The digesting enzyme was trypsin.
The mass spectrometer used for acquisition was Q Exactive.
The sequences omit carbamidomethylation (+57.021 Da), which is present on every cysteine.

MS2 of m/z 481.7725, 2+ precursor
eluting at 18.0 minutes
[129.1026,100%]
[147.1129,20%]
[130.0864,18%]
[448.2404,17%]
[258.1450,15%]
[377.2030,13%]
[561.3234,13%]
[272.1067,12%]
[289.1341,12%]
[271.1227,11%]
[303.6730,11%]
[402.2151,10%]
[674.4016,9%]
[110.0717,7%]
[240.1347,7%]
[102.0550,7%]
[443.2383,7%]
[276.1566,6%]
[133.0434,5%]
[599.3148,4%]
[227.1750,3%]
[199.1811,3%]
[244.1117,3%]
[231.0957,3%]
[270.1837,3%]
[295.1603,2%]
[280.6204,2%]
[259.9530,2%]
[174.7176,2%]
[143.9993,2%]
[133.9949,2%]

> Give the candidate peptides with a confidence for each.
1) CKIIATEK (0.99)

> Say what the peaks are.
102.06: immonium E, 129.10: y1-H2O, 130.09: y1-NH3, 133.04: a1, 147.11: y1, 199.18: II-CO internal, 227.18: II internal, 231.10: TE internal, 258.15: y2-H2O, 271.12: b2-H2O, 272.11: b2-NH3, 276.16: y2, 289.13: b2, 377.20: y3, 402.22: b3, 448.24: y4, 561.32: y5, 674.40: y6

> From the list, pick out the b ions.
b2 and b3.

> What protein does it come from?
FprA family A-type flavoprotein (FUT82_13570, A0A0B7GWN0, Treponema phagedenis), residues 99 to 106.